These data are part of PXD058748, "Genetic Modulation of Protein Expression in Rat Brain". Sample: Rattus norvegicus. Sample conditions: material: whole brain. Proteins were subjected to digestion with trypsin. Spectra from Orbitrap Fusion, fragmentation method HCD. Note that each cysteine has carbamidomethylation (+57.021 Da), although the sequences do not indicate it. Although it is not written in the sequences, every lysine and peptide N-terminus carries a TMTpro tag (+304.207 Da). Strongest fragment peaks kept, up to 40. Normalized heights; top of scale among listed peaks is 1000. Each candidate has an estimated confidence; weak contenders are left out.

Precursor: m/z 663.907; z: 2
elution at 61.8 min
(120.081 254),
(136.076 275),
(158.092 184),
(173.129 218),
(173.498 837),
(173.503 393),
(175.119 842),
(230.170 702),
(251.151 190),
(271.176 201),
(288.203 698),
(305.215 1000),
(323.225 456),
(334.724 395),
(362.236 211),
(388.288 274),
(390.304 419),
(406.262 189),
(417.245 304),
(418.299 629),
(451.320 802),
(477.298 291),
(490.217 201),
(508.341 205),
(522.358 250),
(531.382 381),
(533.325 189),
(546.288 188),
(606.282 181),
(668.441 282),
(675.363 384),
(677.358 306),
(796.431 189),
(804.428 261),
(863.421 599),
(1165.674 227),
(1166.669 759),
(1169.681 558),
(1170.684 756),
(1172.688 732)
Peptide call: LLHIEELR
Confidence in the match: 99%
Calculated mass: 1325.7992 Da
Bond coverage: 7 of 7
Neutral mass: 1325.799 Da
Matched peaks:
ion	m/z
y(1)-NH3	158.092
y(1)	175.119
y(2)-NH3	271.176
y(2)	288.203
intact tag	305.215
a(1)	390.304
y(3)	417.245
b(1)	418.299
b(2)	531.382
y(4)	546.288
b(3)	668.441
y(6)	796.431